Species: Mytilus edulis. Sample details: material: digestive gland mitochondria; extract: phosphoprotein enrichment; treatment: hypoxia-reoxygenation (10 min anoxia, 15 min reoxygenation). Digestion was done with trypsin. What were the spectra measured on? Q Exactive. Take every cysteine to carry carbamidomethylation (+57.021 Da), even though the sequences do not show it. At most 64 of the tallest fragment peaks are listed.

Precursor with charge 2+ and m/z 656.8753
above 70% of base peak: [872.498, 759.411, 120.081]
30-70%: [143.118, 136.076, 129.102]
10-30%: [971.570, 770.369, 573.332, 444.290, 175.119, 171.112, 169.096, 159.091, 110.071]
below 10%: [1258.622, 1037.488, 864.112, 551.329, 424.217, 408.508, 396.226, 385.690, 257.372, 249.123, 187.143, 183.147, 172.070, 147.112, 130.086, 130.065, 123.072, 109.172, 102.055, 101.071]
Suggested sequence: GLGNVLWEAVVR, 99%
Precursor error: +4.7 ppm
Cleavages seen: 7 of 11
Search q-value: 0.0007
Protein's organism: Mytilus edulis
Measured neutral mass: 1311.736 Da
Stretches of unproven order: G1-L2, G3-N4, A9-V11
Peak assignments: 175.119 y1, 444.290 y4, 573.332 y5, 759.411 y6, 872.498 y7, 971.570 y8, 171.112 b2, 424.217 b5-NH3, 143.118 a2, 172.070 int(GN), 102.055 imm(E), 159.091 imm(W)